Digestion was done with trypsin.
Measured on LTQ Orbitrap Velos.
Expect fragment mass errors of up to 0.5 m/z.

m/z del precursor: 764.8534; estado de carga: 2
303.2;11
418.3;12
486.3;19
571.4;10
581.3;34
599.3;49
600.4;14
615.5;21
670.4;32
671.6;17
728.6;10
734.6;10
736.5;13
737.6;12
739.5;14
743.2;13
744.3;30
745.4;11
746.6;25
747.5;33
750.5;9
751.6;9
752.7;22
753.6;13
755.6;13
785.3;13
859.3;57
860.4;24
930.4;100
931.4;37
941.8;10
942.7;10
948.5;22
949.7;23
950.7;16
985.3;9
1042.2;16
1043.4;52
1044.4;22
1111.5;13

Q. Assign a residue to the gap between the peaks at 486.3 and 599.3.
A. The gap amounts to 113.0; the matching residue is leucine or isoleucine (L/I) at residue mass 113.1.

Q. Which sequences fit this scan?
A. ADLWLADYYDQR (secure, 99%)

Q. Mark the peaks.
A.
- 930.4: y7
- 859.3: y6
- 1043.4: y8
- 599.3: b5
- 931.4: y7 iso1
- 581.3: y4
- 670.4: b6
- 744.3: y5
- 860.4: y6 iso1
- 1044.4: y8 iso1
- 948.5: b8
- 615.5: y9 2+
- 486.3: b4
- 671.6: b6 iso1
- 600.4: b5 iso1
- 1111.5: b9
- 785.3: b7
- 418.3: y3
- 745.4: y5 iso1
- 303.2: y2
- 571.4: a5

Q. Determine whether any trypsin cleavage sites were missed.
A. Missed sites: 0.